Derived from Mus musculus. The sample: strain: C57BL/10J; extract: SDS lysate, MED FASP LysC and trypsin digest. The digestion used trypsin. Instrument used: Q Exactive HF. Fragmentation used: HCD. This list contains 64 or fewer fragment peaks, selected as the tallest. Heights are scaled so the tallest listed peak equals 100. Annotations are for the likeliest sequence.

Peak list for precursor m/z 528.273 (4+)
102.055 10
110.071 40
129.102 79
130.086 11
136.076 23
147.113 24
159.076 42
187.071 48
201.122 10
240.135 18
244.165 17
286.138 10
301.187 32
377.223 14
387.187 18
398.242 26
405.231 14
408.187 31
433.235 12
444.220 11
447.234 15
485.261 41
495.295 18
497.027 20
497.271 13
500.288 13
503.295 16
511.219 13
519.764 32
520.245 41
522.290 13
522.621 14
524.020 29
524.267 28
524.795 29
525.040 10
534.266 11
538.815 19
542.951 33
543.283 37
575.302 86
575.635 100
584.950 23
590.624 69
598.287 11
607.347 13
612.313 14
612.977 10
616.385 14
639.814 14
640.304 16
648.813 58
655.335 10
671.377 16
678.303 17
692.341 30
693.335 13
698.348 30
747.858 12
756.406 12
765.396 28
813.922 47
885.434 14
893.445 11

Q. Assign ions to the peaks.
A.
y1 147.113
y2 244.165
y4 398.242
y5 495.295
y11++ 538.815
y12++ 607.347
y12+++ 405.231
y16++ 765.396
y17++ 813.922
y17+++ 542.951
y18+++ 575.302
b3 387.187
b18++ 885.434
b18+++ 590.624
y1-H2O 129.102
y1-NH3 130.086
b2-H2O 240.135
prec-NH3++++ 524.020
int PPGGSD 511.219
immonium E 102.055
immonium H 110.071
prec-NH3++++ iso1 524.267
y17+++ iso1 543.283
y18+++ iso1 575.635

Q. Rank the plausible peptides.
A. KEEPPGGSDHSGARPIPGPPK, 99%

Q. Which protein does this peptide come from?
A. APC membrane recruitment protein 2 (Amer2, Q8CCJ4), residues 115 to 135.

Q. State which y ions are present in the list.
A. y1, y2, y4, y5, y11, y12, y16, y17 and y18.

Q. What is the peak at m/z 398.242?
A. Peak at m/z 398.242, assigned y4: the last 4 residues (GPPK), charge 1+.

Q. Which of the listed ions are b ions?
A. b3 and b18.